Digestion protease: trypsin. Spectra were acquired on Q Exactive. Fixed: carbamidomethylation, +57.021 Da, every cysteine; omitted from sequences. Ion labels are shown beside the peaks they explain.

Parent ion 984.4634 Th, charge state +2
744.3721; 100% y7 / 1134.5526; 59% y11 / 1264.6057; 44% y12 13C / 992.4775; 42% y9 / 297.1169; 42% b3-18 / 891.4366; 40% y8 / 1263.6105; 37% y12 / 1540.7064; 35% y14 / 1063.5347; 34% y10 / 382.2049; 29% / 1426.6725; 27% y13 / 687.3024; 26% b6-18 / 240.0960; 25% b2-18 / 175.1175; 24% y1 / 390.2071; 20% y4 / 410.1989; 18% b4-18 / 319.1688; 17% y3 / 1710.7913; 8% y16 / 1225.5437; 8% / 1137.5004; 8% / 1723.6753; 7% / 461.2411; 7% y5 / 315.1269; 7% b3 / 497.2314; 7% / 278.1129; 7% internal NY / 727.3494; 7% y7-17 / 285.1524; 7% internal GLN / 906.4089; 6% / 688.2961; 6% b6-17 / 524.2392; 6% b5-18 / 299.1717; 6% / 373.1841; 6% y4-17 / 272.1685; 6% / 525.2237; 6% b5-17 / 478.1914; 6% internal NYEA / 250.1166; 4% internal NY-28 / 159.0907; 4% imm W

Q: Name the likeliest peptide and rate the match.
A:
1. EQGLNYEAATFPWAASGR	near certain, 99%

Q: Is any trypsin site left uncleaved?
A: No, none.